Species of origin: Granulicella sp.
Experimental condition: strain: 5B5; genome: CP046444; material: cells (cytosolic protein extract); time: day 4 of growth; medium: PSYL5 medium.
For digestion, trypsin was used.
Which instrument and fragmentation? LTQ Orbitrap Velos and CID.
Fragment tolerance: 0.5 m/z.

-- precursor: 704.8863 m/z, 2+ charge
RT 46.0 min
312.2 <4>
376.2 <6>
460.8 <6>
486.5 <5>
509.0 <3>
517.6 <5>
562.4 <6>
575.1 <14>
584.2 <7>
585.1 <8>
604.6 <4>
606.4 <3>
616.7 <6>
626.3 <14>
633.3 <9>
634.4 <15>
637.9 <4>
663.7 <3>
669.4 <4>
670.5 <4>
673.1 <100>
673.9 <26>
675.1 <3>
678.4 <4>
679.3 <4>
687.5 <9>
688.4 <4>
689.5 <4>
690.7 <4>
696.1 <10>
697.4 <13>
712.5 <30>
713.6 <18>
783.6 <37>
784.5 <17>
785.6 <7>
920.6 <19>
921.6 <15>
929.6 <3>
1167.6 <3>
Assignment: LM[Oxidation]DLHAPEVIVR
Chance of being right: 0.99
Alternatives: n/a
Mass error: +2.6 ppm
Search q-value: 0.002
Observed mass: 1407.758 Da
Ions assigned:
312.2 <4> "n/a"
376.2 <6> "b3"
460.8 <6> "y8++"
486.5 <5> "y4"
509.0 <3> "n/a"
517.6 <5> "y9++"
562.4 <6> "n/a"
575.1 <14> "y10++"
584.2 <7> "n/a"
585.1 <8> "n/a"
604.6 <4> "n/a"
606.4 <3> "n/a"
616.7 <6> "n/a"
626.3 <14> "b5"
633.3 <9> "n/a"
634.4 <15> "n/a"
637.9 <4> "n/a"
663.7 <3> "n/a"
669.4 <4> "a6"
670.5 <4> "n/a"
673.1 <100> "n/a"
673.9 <26> "n/a"
675.1 <3> "n/a"
678.4 <4> "n/a"
679.3 <4> "n/a"
687.5 <9> "n/a"
688.4 <4> "n/a"
689.5 <4> "n/a"
690.7 <4> "n/a"
696.1 <10> "precursor-H2O++"
697.4 <13> "b6"
712.5 <30> "y6"
713.6 <18> "y6 M+1"
783.6 <37> "y7"
784.5 <17> "y7 M+1"
785.6 <7> "n/a"
920.6 <19> "y8"
921.6 <15> "n/a"
929.6 <3> "n/a"
1167.6 <3> "n/a"